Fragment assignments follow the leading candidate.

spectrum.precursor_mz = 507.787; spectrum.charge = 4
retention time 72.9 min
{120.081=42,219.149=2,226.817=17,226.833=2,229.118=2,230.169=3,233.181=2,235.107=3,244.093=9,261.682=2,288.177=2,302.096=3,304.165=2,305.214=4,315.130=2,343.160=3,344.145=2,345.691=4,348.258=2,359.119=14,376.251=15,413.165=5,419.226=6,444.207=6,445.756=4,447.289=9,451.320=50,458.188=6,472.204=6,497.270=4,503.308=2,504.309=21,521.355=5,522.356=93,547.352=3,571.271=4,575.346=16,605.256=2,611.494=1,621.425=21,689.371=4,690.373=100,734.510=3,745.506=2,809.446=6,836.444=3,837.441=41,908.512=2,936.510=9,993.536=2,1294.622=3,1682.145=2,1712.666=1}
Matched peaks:
* 451.320 = y1+
* 522.356 = y2+
* 261.682 = y2++
* 621.425 = y3+
* 734.510 = y4+
* 376.251 = b1+
* 447.289 = b2+
* 504.309 = b3+
* 575.346 = b4+
* 690.373 = b5+
* 837.441 = b6+
* 936.510 = b7+
* 993.536 = b8+
* 1294.622 = b11+
* 348.258 = a1+
* 547.352 = a4+
* 809.446 = a6+
* 908.512 = a7+
* 229.118 = DL internal
* 244.093 = GAD internal
* 302.096 = ADD internal
* 304.165 = FVG internal
* 315.130 = AGAD internal
* 343.160 = VGAD internal
* 344.145 = DDL internal
* 359.119 = GADD internal
* 120.081 = immonium F
* 305.214 = cleaved tag
Peptide: [TMTpro]-AAGADFVGADDLVAK[TMTpro] [almost certain]
Calculated monoisotopic mass: 2027.1185 Da; Intensity explained: 83%; Bond coverage: 12 of 14; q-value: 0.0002; Observed mass: 2027.119 Da

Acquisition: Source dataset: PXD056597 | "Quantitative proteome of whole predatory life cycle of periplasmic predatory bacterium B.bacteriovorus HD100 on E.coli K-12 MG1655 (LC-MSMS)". The biological material was derived from Bdellovibrio bacteriovorus HD100. Conditions of this sample: strain: HD100 and K-12 MG1655; material: cell pellet; genotype: wild type; medium: Ca/HEPES buffer. Proteolysis: trypsin. The instrument used was Orbitrap Fusion Lumos.